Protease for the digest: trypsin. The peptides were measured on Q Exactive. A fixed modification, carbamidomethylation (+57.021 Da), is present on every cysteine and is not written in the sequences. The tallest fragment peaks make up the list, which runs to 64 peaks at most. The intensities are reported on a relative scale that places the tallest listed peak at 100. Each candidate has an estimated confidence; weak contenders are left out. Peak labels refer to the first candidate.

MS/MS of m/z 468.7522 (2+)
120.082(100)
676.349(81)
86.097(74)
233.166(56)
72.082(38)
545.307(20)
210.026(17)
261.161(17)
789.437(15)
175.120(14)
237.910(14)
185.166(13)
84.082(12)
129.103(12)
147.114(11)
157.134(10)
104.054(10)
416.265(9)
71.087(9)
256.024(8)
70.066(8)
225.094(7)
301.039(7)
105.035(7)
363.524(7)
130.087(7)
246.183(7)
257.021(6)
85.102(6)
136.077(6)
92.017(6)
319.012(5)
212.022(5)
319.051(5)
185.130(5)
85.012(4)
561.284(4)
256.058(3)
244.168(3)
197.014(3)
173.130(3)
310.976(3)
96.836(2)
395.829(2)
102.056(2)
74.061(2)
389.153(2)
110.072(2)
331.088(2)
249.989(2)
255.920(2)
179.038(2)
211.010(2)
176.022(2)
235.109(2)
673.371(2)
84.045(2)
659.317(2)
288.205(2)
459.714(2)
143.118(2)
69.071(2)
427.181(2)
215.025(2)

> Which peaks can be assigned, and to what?
84.045 E-H2O immonium
86.097 L/I immonium
102.056 E immonium
104.054 M immonium
120.082 F immonium
175.120 y1
233.166 a2
261.161 b2
288.205 y2
389.153 internal MEQ
416.265 y3
545.307 y4
659.317 y5-NH3
676.349 y5
789.437 y6

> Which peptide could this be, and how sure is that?
FLMEQLR [almost certain]

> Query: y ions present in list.
y1, y2, y3, y4, y5 and y6.

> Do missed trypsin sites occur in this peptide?
Missed sites: 0.

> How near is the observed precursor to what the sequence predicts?
The m/z calculates to 468.7522, so the error is 0.0 ppm.